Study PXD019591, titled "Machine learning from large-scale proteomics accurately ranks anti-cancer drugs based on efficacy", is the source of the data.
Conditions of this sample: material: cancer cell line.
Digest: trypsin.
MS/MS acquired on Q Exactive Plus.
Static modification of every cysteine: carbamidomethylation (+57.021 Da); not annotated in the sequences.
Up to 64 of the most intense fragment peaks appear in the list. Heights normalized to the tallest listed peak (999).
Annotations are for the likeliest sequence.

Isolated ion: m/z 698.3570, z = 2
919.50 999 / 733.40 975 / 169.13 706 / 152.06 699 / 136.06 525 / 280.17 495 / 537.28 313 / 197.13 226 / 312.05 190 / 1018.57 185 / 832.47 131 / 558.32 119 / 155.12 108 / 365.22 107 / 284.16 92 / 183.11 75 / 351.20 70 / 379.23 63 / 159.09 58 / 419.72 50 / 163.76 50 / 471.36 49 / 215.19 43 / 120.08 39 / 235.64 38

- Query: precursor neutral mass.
  Subtract 1.00728 from the m/z and multiply the result by 2: 1394.699 Da.

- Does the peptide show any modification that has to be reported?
  Yes. What should be reported: phosphorylation on S1.

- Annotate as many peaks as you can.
  351.20 y3 +GFK | 537.28 y4 +W | 733.40 y6 +PV | 832.47 y7 +V | 919.50 y8 +S | 1018.57 y9 +V | 558.32 y10++ +P | 183.11 b2-H3PO4 | 280.17 b3-H3PO4 | 379.23 b4-H3PO4 | 169.13 PV-CO internal | 197.13 PV internal | 284.16 PVS internal | 120.08 imm(F) | 159.09 imm(W)

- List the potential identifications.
  S[Phospho]LPVSVPVWGFK - 99%

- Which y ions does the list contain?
  y3, y4, y6, y7, y8, y9 and y10.

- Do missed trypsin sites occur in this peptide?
  Missed cleavages: none.